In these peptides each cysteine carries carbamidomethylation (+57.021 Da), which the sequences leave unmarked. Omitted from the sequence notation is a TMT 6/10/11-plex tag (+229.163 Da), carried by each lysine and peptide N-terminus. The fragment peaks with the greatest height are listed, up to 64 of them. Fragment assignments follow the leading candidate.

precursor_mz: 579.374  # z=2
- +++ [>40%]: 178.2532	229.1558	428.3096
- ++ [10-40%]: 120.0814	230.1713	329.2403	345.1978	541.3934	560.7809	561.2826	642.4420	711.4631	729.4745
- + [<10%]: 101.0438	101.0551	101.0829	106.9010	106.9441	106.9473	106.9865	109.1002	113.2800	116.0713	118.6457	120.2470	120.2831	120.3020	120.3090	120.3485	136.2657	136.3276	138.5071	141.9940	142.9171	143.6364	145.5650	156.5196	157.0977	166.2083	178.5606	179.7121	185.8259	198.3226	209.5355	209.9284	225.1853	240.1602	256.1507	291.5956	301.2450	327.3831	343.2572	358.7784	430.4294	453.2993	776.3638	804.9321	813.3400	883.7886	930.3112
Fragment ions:
ion	m/z
y(2)	229.1558
b(1)	329.2403
b(2)	428.3096
b(3)	541.3934
b(4)	642.4420
b(5)	729.4745
b(5)-H2O	711.4631
a(1)	301.2450
cleaved tag	230.1713
Rank 1: VVITSISPL - 0.99
Backbone bonds with an ion: 6 of 8
Order taken from the database: I6-S7, P8-L9

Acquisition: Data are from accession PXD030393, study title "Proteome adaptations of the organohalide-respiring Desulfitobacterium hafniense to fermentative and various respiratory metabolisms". Source organism: Desulfitobacterium hafniense DCB-2. Sample details: strain: DCB-2; material: cells; extract: OFF-Gel peptide fraction; fraction: 06. Cleavage enzyme: trypsin. Fragmentation was carried out by HCD, with Orbitrap Fusion Lumos as the instrument.